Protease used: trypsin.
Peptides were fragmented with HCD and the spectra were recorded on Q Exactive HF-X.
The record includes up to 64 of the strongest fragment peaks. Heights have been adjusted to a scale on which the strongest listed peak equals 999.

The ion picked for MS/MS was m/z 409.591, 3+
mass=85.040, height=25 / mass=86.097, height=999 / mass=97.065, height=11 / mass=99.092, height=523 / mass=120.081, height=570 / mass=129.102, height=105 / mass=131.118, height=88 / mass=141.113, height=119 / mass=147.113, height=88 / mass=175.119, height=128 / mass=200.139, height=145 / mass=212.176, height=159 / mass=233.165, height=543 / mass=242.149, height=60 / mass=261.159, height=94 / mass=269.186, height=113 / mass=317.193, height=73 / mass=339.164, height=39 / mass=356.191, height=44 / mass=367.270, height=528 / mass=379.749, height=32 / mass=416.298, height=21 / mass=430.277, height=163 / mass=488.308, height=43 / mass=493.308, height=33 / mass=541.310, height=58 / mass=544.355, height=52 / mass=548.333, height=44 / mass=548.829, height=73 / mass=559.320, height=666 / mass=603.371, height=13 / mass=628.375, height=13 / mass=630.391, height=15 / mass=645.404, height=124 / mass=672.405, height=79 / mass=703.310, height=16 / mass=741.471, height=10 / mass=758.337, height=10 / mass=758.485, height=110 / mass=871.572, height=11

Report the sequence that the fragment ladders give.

Neutral precursor mass: 1225.751 Da, from m/z 409.591 at charge 3+.

y series read C-terminus first; origin at water plus a proton (19.018):
y1 147.113: +128.095 = K
y3 416.298: +269.185 = a gap that could be L/I + R
y4 544.355: +128.057 = Q
y5 645.404: +101.049 = T
y6 758.485: +113.081 = L/I
y7 871.572: +113.087 = L/I
Subtract the last y ion from the whole peptide (MH+): 355.19 = an unread stretch

b-ion ladder, read starting at the N-terminus, from a single proton (1.007):
b2 242.149: +241.142 = a gap that could be L/I + Q
b3 356.191: +114.042 = N

These steps get as far as {241.142}NLLTQ{269.185}K, leaving the gaps open. L = Leu or Ile.

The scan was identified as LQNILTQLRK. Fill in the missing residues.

241.142 Da is LQ, whose residues add up to 241.143.
269.185 Da is LR, whose residues add up to 269.185.
Its calculated mass is 1225.751 Da, and the precursor gives 1225.751.

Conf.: 99%
Annotation:
imm L/I 86.097
y1-H2O 129.102
y1 147.113
y3-NH3 2+ 200.139
b2 242.149
b3-NH3 339.164
b3 356.191
y6 2+ 379.749
y3 416.298
y8 2+ 493.308
y4 544.355
y9-H2O 2+ 548.333
y9-NH3 2+ 548.829
y5-NH3 628.375
y5 645.404
y6 758.485
y7 871.572
Probable co-eluting peptide: FIEIAAR, 2+, precursor 410.24. Ions: y1 175.119, b2 261.159, y3 317.193, y4 430.277, y5 559.320, y6 672.405